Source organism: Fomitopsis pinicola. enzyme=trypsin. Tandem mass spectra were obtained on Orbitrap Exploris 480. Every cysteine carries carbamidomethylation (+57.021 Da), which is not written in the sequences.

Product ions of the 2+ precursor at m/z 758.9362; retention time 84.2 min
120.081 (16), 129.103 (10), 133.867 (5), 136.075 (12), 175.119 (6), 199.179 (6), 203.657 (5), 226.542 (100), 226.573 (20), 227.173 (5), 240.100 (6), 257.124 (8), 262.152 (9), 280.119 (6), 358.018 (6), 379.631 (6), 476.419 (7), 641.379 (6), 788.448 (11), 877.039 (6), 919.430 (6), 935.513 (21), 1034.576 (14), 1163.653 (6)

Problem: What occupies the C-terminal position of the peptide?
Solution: Arginine [R].

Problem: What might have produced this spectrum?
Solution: LLQQVFFGPLQAR
ID confidence: 99%

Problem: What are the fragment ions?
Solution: immonium F = 120.081; y1 = 175.119; a2 = 199.179; b2 = 227.173; y6 = 641.379; y7 = 788.448; y8 = 935.513; y9 = 1034.576

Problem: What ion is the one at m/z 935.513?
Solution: Ion y8 is the peak at m/z 935.513: the last 8 residues (FFGPLQAR), charge 1+.